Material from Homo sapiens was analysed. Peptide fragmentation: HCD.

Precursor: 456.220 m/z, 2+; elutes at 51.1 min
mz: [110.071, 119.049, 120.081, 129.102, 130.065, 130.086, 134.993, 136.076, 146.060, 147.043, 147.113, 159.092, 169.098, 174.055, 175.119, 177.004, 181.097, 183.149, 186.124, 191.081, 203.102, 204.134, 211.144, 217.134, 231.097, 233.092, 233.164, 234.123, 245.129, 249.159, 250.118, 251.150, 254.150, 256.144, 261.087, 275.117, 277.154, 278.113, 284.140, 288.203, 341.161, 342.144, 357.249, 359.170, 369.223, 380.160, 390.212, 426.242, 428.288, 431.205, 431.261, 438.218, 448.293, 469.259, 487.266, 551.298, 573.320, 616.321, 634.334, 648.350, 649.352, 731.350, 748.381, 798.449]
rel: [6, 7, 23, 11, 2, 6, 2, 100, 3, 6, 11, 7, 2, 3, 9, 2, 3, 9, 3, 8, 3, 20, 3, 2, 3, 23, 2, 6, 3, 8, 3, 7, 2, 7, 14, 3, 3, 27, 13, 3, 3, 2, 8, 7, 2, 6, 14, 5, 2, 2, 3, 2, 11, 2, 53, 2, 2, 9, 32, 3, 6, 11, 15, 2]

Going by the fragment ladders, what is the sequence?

The neutral mass of the precursor (m/z 456.220, 2+) is 910.425 Da.

With water plus a proton (19.018) as the starting point, the y ladder from the C-terminus reads:
y1 147.113: +128.095 = K
y2 204.134: +57.021 = G
y3 390.212: +186.078 = W
y4 487.266: +97.054 = P
y5 634.334: +147.068 = F
y6 748.381: +114.047 = N
From the final y ion to the whole peptide (MH+): 163.05 = Y

YNFPWGK is the matched peptide, and its calculated mass is 910.434 Da.

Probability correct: 90%
Peak assignments:
147.113 → y1
204.134 → y2
390.212 → y3
487.266 → y4
634.334 → y5
748.381 → y6
278.113 → b2
129.102 → y1-H2O
130.086 → y1-NH3
186.124 → y2-H2O
731.350 → y6-NH3
261.087 → b2-NH3
250.118 → a2
217.134 → internal FP-CO
245.129 → internal FP
256.144 → internal PW-CO
284.140 → internal PW
341.161 → internal PWG
359.170 → internal NFP
431.205 → internal FPW
120.081 → imm(F)
136.076 → imm(Y)
159.092 → imm(W)